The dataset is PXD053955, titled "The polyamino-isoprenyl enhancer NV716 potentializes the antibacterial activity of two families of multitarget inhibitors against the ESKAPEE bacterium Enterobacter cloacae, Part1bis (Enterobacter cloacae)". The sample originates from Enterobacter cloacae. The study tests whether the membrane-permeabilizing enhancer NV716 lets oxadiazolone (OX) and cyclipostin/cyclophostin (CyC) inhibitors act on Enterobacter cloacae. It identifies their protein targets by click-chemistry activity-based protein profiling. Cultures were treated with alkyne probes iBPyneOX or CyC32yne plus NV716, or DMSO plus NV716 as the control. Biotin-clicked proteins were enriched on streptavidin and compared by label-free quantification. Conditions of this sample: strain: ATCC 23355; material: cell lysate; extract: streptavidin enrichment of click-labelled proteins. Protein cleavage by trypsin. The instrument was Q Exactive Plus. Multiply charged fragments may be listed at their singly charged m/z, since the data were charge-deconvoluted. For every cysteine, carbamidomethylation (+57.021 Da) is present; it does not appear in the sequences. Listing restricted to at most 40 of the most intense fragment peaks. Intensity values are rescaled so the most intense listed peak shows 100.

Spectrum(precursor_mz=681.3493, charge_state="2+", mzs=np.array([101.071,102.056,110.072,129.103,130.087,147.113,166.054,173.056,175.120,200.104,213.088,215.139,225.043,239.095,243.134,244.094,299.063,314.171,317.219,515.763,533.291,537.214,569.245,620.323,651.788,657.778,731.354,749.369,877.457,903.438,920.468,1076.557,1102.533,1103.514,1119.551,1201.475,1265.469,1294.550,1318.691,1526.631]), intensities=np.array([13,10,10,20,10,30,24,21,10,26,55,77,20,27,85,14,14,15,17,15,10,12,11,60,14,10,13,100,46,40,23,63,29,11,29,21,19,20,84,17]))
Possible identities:
- LEAQK[Carbamyl]ESSEGLK (confidence 90%)
Mods: carbamylation on K5
Precursor mass error: +0.5 ppm
Matched intensity: 54%
Bond coverage: 8 of 11
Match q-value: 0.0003
Order not fixed by the main ion series: L1-E2, S8-E9, G10-L11
Explained peaks: 101.071 [imm Q], 102.056 [imm E], 129.103 [y1-H2O], 130.087 [y1-NH3], 147.113 [y1], 200.104 [int(AQ)], 215.139 [a2], 243.134 [b2], 314.171 [b3], 317.219 [y3], 515.763 [y9-H2O^2], 533.291 [y5], 620.323 [y6], 731.354 [y7-H2O], 749.369 [y7], 903.438 [y8-NH3], 920.468 [y8], 1102.533 [y10-NH3], 1119.551 [y10]